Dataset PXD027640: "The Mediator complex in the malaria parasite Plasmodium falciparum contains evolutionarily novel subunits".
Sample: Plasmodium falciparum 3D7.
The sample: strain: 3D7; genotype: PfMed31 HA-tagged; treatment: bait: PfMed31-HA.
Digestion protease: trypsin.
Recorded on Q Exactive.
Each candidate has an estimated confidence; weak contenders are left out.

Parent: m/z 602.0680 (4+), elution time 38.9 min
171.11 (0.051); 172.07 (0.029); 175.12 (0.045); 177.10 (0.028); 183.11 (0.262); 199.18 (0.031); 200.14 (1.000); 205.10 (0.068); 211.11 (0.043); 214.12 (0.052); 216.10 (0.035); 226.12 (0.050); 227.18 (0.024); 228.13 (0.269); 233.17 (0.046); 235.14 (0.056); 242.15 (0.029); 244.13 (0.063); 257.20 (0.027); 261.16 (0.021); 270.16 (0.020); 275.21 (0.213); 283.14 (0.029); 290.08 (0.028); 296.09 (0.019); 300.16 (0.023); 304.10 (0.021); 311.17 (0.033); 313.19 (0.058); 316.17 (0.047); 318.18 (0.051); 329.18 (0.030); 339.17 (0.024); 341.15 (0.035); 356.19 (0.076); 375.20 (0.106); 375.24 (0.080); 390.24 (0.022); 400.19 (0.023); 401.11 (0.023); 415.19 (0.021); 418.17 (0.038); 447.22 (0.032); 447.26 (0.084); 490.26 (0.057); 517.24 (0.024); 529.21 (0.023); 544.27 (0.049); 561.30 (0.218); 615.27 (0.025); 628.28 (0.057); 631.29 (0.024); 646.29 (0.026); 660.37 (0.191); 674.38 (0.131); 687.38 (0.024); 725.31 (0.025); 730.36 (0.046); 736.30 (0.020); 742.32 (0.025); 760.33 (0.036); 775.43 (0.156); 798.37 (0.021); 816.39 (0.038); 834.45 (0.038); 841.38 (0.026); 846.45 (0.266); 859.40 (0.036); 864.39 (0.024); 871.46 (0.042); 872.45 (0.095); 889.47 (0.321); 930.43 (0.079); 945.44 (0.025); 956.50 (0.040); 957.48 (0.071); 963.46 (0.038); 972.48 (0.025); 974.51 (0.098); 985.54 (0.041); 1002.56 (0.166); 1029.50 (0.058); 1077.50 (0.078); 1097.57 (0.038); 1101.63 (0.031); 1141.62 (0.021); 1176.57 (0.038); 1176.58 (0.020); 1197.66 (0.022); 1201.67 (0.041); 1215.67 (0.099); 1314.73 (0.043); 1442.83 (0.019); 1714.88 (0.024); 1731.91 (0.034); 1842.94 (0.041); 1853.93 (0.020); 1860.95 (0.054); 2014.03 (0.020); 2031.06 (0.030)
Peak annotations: y2 at 275.21; y3 at 390.24; y4 at 447.26; y5 at 561.30; y6 at 674.38; y7 at 775.43; y8 at 889.47; y9 at 1002.56; y10 at 1101.63; y11 at 1215.67; y12 at 1314.73; y13 at 1442.83; y15 at 1731.91; y16 at 1860.95; y18 at 2031.06; b2 at 228.13; b3 at 375.20; y2-H2O at 257.20; y5-NH3 at 544.27; y6-NH3²⁺ at 329.18; y8-H2O at 871.46; y8-NH3 at 872.45; y9-NH3 at 985.54; y11-H2O at 1197.66; y16-H2O at 1842.94; y18-NH3 at 2014.03; b2-NH3 at 211.11; a2 at 200.14; GI internal at 171.11; NG internal at 172.07; FG-CO internal at 177.10; FG internal at 205.10; VN internal at 214.12; NT internal at 216.10; LF-CO internal at 233.17; DK internal at 244.13; LF internal at 261.16; C(pam)D internal at 290.08; GIE internal at 300.16; EC(pam) internal at 304.10; VNV internal at 313.19; LFG internal at 318.18; LNGD internal at 400.19; NGDK internal at 415.19; C(pam)DK internal at 418.17; FGIE internal at 447.22; C(pam)DKV internal at 517.24
ID: NLFGIEC(pam)DKVNVLNTLNGDKK (confidence 0.70); none of these (confidence 0.30)
Precursor neutral mass: 2404.243 Da